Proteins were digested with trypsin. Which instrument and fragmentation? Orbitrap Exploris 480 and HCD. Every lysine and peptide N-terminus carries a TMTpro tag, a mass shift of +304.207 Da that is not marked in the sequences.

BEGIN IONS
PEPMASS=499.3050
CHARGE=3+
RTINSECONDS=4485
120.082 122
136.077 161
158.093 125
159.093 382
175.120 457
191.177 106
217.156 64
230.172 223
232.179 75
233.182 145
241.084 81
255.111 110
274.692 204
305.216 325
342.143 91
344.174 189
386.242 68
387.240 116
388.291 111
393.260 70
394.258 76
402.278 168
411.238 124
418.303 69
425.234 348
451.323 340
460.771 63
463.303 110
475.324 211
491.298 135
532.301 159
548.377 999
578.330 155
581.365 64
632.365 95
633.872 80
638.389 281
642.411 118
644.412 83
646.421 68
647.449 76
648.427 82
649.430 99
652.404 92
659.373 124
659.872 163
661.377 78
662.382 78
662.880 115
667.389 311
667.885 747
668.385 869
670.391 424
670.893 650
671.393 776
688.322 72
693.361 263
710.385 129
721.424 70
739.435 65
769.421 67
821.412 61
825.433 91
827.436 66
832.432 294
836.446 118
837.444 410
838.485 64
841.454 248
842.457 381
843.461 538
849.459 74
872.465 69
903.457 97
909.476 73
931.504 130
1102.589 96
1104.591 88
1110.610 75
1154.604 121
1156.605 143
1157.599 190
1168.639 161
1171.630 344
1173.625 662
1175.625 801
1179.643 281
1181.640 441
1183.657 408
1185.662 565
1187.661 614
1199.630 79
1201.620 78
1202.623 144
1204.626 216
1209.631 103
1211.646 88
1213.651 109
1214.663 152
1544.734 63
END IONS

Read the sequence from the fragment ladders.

The precursor m/z of 499.3050 at charge 3+ translates to a neutral mass of 1494.893 Da.

y ions: C-terminus first, starting mass water plus a proton (19.018):
y1 451.323: +432.305 = K(+304.21)
y2 548.377: +97.054 = P
y3 647.449: +99.072 = V
What is left from the last y ion to MH+: 848.45 = an unresolved gap

Stepping through the b ions from the N-terminus, beginning from a proton (1.007):
b1 491.298: +490.291 = W with the terminal +304.21
b2 578.330: +87.032 = S
b3 693.361: +115.031 = D
b4 849.459: +156.098 = R
MH+ minus water minus the last b ion: 628.43 = an unresolved gap

The match is the peptide WSDRVPK. Its calculated mass is 1494.880 Da.

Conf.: near certain, 99%
Peak identities:
m/z 159.093: Imm-W
m/z 274.692: y2^2
m/z 305.216: intact tag
m/z 402.278: y4^2
m/z 425.234: b4^2
m/z 451.323: y1
m/z 463.303: a1
m/z 491.298: b1
m/z 548.377: y2
m/z 578.330: b2
m/z 647.449: y3
m/z 693.361: b3
m/z 832.432: b4-NH3
m/z 849.459: b4
m/z 931.504: b5-NH3